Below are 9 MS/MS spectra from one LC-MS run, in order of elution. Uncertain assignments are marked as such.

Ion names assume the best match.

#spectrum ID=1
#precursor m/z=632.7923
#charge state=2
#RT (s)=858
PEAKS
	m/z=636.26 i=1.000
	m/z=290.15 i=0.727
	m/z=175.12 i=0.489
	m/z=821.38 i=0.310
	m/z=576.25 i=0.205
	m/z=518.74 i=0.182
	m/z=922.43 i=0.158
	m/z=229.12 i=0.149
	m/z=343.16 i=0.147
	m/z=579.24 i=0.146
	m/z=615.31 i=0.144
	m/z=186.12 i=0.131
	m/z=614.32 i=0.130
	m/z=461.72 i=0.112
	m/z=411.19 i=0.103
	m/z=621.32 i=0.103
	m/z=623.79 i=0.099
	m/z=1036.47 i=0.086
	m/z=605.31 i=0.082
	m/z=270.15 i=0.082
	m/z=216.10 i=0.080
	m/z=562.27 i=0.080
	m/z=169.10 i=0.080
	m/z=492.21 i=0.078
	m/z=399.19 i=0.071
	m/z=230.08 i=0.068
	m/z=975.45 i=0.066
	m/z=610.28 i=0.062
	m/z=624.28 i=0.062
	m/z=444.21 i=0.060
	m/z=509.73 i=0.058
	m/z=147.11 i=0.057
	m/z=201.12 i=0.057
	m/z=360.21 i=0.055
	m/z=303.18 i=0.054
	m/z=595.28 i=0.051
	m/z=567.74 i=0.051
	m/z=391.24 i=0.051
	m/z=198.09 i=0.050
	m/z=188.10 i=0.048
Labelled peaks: 175.12 is y1, 290.15 is y2, 492.21 is y4, 579.24 is y5, 636.26 is y6, 821.38 is y7, 411.19 is y7^2, 922.43 is y8, 461.72 is y8^2, 1036.47 is y9, 518.74 is y9^2, 576.25 is y10^2, 229.12 is b2, 343.16 is b3, 444.21 is b4, 975.45 is b9, 509.73 is y9-H2O^2, 567.74 is y10-NH3^2, 201.12 is a2, 623.79 is precursor-H2O^2, 624.28 is precursor-NH3^2, 188.10 is int(NT-CO), 198.09 is int(NT-H2O), 216.10 is int(NT), 230.08 is int(DN)
ID: LDNTK[Carbamidomethyl]GSSDDR
Confidence in the match: probable
PTMs: carbamidomethylation on K5; Error: +0.7 ppm; Bond coverage: 9 of 10; Stretches of unproven order: S8-D9

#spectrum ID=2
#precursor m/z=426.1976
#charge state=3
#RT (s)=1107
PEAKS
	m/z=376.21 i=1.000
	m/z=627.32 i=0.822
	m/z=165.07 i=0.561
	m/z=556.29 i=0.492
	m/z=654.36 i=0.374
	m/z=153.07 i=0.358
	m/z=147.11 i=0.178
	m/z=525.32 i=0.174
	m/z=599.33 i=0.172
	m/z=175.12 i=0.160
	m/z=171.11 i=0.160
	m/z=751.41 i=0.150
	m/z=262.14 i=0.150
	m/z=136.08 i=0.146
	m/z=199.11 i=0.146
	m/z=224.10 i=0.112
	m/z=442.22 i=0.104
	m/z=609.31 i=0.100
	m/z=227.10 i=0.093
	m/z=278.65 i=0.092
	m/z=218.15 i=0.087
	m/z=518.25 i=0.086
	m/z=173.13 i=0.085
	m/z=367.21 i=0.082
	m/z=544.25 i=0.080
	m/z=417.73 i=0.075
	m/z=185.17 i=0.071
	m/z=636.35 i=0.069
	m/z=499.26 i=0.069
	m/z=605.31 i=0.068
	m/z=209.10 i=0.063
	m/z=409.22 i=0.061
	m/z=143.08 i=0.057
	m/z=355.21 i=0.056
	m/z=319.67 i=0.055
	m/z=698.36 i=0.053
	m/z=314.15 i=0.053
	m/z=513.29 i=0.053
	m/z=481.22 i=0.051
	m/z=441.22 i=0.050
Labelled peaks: 175.12 is y1, 441.22 is y3, 544.25 is y8^2, 136.08 is imm(Y)
ID: STYDRPDHER selected as M+1
Confidence in the match: possible

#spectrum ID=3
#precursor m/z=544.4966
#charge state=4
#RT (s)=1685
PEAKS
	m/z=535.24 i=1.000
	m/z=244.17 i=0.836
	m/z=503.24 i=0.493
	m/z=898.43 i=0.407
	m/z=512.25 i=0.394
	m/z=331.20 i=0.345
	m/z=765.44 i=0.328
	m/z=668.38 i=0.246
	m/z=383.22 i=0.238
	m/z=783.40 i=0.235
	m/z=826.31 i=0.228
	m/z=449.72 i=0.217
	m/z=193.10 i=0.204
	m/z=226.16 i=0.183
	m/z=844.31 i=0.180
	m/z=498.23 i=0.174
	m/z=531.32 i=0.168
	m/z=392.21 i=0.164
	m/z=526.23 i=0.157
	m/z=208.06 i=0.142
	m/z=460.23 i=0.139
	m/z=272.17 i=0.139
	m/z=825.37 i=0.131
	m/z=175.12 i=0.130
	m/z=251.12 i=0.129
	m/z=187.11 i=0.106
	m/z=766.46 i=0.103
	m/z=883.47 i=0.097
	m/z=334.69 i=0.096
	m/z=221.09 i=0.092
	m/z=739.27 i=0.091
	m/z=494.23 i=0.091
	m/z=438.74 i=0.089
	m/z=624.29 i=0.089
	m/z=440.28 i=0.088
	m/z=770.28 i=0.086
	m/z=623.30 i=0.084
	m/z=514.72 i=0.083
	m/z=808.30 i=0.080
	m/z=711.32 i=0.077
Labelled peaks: no ion series assigned
ID: unidentified

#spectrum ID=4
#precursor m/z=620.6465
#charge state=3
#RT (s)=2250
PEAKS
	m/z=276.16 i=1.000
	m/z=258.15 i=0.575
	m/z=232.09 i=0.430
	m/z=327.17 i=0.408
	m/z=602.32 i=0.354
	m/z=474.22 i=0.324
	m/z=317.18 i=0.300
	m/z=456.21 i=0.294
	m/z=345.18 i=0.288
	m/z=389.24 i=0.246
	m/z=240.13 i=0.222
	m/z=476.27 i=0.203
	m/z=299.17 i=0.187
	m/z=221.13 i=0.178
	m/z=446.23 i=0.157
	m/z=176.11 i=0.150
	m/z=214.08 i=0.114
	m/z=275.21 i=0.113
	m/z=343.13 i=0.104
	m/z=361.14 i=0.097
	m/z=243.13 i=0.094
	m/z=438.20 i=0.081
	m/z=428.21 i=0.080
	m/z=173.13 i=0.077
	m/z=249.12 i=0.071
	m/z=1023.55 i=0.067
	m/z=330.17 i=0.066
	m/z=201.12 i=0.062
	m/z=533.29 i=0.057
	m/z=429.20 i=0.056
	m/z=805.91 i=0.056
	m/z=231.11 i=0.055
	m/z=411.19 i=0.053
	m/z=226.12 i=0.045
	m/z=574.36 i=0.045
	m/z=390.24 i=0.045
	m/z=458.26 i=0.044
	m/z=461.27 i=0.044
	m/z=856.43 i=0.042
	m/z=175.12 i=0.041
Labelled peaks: 275.21 is y2, 390.24 is y3, 461.27 is y4, 574.36 is y5, 1023.55 is y9, 805.91 is y14^2, 856.43 is y15^2, 249.12 is b2, 231.11 is b2-H2O, 221.13 is a2
ID: FTEESNKYNTALADKK selected as M+1
Confidence in the match: probable
PTMs: none; Bond coverage: 7 of 15; Stretches of unproven order: E3-K7, Y8-A11

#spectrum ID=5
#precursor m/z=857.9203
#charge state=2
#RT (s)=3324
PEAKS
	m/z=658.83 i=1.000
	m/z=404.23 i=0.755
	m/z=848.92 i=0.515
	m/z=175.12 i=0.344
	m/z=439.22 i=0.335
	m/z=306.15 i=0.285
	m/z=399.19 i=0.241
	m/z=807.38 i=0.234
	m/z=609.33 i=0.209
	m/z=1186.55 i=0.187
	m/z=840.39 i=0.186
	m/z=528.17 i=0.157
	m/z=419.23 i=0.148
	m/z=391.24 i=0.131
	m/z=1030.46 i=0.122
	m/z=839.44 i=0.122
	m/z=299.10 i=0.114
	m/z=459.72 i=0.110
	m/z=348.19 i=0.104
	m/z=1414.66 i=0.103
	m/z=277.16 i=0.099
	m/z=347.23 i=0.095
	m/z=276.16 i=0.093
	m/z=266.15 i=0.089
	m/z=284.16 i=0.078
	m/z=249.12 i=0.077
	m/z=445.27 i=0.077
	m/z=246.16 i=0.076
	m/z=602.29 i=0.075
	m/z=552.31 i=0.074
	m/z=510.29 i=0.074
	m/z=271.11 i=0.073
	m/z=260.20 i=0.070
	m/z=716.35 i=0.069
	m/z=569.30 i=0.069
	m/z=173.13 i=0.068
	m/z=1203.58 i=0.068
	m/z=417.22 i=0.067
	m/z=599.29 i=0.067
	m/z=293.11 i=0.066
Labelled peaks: 175.12 is y1, 445.27 is y3, 459.72 is y7^2, 1203.58 is y10, 602.29 is y10^2, 658.83 is y11^2, 716.35 is y12^2, 284.16 is b2, 399.19 is b3, 569.30 is b5, 1030.46 is y8-NH3, 1186.55 is y10-NH3, 1414.66 is y12-NH3, 266.15 is b2-H2O, 848.92 is precursor-H2O^2
ID: [Acetyl]-LQDIGVENTEENRR
Confidence in the match: probable
PTMs: acetylation on the N-terminus; Error: -1.2 ppm; Bond coverage: 7 of 13; Stretches of unproven order: L1-Q2, V6-E7, N8-E11, N12-R13

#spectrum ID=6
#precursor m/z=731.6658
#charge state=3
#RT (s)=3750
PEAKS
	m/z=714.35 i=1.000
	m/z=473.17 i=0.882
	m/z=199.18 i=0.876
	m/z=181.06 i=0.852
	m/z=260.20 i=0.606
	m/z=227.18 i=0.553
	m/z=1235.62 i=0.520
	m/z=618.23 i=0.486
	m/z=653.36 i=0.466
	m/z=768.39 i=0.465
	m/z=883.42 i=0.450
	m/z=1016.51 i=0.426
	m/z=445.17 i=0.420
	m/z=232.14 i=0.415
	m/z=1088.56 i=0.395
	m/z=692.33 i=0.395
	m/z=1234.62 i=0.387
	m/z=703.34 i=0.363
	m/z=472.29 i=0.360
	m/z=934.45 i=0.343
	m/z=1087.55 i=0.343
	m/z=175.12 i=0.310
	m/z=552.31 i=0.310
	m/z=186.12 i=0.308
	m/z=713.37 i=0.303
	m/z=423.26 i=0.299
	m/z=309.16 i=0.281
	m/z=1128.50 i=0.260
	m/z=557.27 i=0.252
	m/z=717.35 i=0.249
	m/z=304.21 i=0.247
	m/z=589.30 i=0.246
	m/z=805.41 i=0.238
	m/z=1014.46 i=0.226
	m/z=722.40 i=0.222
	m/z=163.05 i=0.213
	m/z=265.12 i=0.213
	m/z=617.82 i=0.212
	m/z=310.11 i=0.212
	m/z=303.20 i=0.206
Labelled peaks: 653.36 is y5, 768.39 is y6, 883.42 is y7, 1014.46 is y8, 1128.50 is y9, 692.33 is b6, 805.41 is b7, 934.45 is b8, 472.29 is y4-H2O
ID: IGKDYDIEMNMDN[Deamidated]YTNKK
Confidence in the match: probable
PTMs: deamidation on N13; Error: -0.5 ppm; Bond coverage: 8 of 17; Stretches of unproven order: I1-D6, Y14-K18

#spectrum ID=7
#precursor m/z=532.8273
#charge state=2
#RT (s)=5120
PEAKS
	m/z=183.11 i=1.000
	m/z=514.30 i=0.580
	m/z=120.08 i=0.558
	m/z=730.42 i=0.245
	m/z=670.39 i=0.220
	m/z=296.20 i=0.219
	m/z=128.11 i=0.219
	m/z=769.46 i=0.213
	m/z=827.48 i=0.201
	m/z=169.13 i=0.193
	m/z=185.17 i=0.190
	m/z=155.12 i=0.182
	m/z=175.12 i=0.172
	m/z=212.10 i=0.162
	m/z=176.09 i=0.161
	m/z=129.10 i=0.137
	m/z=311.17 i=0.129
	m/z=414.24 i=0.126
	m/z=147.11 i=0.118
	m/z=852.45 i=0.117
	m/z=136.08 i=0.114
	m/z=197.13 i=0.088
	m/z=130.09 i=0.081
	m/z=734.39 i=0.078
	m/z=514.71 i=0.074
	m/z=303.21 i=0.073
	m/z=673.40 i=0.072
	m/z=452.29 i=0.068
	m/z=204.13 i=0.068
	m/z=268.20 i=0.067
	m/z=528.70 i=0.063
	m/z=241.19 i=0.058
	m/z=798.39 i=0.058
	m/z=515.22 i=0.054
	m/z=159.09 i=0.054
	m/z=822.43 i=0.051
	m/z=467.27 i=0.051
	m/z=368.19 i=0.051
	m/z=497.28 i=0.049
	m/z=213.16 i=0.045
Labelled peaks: 147.11 is y1, 204.13 is y2, 303.21 is y3, 514.30 is y5, 670.39 is y7, 769.46 is y8, 183.11 is b2, 296.20 is b3, 452.29 is b5, 129.10 is y1-H2O, 130.09 is y1-NH3, 497.28 is y5-NH3, 155.12 is a2, 268.20 is a3, 169.13 is int(VP-CO), 185.17 is int(IV-CO), 197.13 is int(VP), 212.10 is int(PN), 213.16 is int(IV), 311.17 is int(VPN), 368.19 is int(GVPN)
ID: [Delta:H(2)C(2)]-VGIVGVPNVGK
Confidence in the match: probable
PTMs: an acetaldehyde adduct on the N-terminus; Error: +1.0 ppm; Bond coverage: 8 of 10; Stretches of unproven order: V1-G2, P7-N8

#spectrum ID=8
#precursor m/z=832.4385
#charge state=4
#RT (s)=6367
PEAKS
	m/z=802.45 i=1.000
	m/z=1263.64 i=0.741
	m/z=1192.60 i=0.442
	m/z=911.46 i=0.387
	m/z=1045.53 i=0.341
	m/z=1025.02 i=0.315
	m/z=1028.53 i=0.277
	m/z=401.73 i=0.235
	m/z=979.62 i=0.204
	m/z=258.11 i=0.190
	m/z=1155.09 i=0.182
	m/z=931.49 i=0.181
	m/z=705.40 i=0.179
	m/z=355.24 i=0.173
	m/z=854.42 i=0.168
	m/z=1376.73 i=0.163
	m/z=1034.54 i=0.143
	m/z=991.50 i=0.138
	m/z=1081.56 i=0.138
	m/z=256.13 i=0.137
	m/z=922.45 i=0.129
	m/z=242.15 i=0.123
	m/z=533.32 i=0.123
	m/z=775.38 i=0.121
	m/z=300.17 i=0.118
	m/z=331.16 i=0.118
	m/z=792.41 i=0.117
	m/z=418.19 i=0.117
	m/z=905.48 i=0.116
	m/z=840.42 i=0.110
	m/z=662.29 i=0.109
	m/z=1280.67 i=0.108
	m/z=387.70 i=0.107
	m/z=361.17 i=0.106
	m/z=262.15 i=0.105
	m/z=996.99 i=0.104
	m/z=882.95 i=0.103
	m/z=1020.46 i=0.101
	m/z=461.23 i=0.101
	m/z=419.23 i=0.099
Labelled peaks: 262.15 is y2, 705.40 is y7, 802.45 is y8, 401.73 is y8^2, 931.49 is y9, 1045.53 is y10, 1192.60 is y11, 1263.64 is y12, 1376.73 is y13, 882.95 is y17^2, 911.46 is y18^2, 1025.02 is y21^2, 1081.56 is y22^2, 1155.09 is y23^2, 991.50 is y30^3, 355.24 is b3, 905.48 is b9, 242.15 is int(IQ), 258.11 is int(QE)
ID: LIQEAGGVHLFIGGIGPD[Dehydrated]GHIAFNEPGSSLVSR
Confidence in the match: unlikely

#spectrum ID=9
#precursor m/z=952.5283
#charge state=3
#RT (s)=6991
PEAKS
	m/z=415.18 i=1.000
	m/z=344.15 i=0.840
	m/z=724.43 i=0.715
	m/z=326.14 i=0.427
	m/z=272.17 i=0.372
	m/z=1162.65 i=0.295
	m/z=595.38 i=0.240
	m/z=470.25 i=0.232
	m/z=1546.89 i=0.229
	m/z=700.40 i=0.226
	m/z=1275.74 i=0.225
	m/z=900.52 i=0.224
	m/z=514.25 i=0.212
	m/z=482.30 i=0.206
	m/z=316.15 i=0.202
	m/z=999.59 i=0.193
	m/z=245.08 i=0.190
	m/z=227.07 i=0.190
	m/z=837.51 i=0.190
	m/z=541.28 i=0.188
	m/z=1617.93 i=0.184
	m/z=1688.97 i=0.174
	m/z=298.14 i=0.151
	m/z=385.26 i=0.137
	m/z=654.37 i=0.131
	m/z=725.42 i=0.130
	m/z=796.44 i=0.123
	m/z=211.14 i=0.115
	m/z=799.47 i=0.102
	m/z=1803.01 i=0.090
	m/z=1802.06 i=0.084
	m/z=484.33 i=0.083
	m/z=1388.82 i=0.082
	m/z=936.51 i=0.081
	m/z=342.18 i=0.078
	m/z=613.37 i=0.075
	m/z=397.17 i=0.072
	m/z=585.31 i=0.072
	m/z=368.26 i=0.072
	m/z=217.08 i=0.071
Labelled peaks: 272.17 is y2, 385.26 is y3, 484.33 is y4, 613.37 is y5, 700.40 is y6, 799.47 is y7, 900.52 is y8, 999.59 is y9, 1162.65 is y10, 1275.74 is y11, 1388.82 is y12, 1546.89 is y14, 1617.93 is y15, 1688.97 is y16, 1802.06 is y17, 245.08 is b2, 344.15 is b3, 415.18 is b4, 514.25 is b5, 227.07 is b2-H2O, 326.14 is b3-H2O, 397.17 is b4-H2O, 217.08 is a2, 316.15 is a3, 211.14 is int(PI), 342.18 is int(PIM), 541.28 is int(PIMQA), 654.37 is int(PIMQAL)
ID: [Acetyl]-DSVAVPIMQALAAGTLLYVTVSEVLPR
Confidence in the match: probable
PTMs: acetylation on the N-terminus; Error: +4.1 ppm; Bond coverage: 19 of 26; Stretches of unproven order: D1-S2, P6-A10, G14-T15, P26-R27

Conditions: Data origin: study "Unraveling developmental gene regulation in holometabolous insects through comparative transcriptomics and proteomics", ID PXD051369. The specimen is from Bombyx mori. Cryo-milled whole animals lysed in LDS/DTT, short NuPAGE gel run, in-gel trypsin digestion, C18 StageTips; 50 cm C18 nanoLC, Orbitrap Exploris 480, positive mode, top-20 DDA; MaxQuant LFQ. Recorded for this sample: material: whole animal; time: pupa, day 3 post-pupation; stage: pupa. Enzymatic digestion was performed using trypsin. For these measurements the instrument was Orbitrap Exploris 480 and fragmentation was done by HCD.